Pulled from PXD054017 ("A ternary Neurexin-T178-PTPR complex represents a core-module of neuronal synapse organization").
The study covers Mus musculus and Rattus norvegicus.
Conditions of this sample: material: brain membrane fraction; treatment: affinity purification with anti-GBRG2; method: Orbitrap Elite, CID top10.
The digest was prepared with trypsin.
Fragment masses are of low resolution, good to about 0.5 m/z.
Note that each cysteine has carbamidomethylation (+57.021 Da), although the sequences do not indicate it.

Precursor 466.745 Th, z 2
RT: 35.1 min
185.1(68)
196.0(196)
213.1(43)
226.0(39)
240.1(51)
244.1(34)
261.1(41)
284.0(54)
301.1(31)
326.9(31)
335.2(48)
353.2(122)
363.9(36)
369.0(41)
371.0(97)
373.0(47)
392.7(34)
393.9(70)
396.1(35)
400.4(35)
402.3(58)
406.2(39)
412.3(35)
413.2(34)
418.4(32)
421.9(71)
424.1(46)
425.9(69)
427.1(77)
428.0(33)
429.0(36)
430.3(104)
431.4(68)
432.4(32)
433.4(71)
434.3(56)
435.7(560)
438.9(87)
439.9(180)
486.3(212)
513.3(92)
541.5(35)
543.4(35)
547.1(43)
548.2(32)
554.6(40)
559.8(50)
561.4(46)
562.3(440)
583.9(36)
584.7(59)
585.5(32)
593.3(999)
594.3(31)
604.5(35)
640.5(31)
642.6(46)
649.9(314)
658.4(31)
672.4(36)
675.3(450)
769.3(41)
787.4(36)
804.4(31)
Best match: [Formyl]-TKIDWNK (likely); or T[Formyl]KIDWNK (unlikely)
The site of the modification is ambiguous.
Observed mass: 931.475 Da
Matched peaks (best match): y2 +NK 261.1, y4 +DW 562.3, y5 +I 675.3, b3 +[Formyl]-TKI 371.0, b4 +D 486.3, b5 +W 672.4, y3-NH3 430.3, b2-H2O 240.1, b3-H2O 353.2, b6-NH3 769.3